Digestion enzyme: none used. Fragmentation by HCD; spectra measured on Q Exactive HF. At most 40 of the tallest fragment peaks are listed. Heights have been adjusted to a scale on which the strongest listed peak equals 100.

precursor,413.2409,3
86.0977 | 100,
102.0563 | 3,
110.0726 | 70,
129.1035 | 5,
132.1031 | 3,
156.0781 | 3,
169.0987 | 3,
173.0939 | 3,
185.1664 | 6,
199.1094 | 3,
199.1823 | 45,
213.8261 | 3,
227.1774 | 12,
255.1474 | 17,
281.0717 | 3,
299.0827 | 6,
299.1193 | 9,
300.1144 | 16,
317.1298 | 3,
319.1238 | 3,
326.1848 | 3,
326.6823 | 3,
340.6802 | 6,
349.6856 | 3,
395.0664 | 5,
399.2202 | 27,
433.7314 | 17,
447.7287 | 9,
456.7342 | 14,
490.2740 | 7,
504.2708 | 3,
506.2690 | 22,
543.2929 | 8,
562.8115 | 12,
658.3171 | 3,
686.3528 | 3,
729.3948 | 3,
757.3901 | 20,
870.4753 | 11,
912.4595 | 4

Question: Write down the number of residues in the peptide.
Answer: 11 residues long.

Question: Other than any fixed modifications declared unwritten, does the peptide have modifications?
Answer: No reportable modification.

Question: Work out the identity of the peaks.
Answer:
255.1474,y2
326.1848,y3
399.2202,y7^2+
912.4595,y8
456.7342,y8^2+
506.2690,y9^2+
562.8115,y10^2+
227.1774,b2
447.7287,y8-H2O^2+
199.1823,a2
86.0977,immonium L/I
102.0563,immonium E
110.0726,immonium H

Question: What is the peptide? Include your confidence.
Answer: LLVDERSVAHV (99%)

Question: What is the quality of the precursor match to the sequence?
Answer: The m/z calculates to 413.2348, so the error is +14.7 ppm.

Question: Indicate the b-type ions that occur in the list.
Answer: b2.